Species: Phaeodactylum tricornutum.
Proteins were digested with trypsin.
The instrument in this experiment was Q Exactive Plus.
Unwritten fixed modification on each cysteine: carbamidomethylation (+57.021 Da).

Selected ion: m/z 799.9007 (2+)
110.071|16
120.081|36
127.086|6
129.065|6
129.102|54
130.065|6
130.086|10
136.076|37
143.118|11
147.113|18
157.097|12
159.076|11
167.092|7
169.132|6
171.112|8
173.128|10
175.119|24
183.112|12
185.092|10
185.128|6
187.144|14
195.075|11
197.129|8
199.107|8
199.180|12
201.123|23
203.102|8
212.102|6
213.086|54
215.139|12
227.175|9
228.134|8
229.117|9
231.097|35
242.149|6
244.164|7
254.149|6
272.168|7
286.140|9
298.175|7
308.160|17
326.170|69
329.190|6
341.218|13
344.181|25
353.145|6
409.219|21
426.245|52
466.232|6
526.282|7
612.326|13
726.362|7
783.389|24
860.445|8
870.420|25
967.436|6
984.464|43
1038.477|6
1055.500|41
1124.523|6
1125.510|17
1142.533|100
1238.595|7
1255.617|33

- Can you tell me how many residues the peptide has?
  Residues: 15.

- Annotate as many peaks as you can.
  y1 at 175.119; y2 at 272.168; y3 at 329.190; y4 at 426.245; y5 at 612.326; y6 at 726.362; y7 at 783.389; y8 at 870.420; y9 at 984.464; y10 at 1055.500; y11 at 1142.533; y12 at 1255.617; b2 at 231.097; b3 at 344.181; y4-NH3 at 409.219; y9-NH3 at 967.436; y10-NH3 at 1038.477; y11-H2O at 1124.523; y11-NH3 at 1125.510; y12-NH3 at 1238.595; b2-H2O at 213.086; b3-H2O at 326.170; b5-H2O at 526.282; a2 at 203.102; internal SA at 159.076; internal LS-CO at 173.128; internal LS-H2O at 183.112; internal TI-CO at 187.144; internal TI-H2O at 197.129; internal IL-CO at 199.180; internal LS at 201.123; internal TI at 215.139; internal IL at 227.175

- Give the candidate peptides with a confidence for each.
  ETILSANSGNWPGPR
Match probability: 99%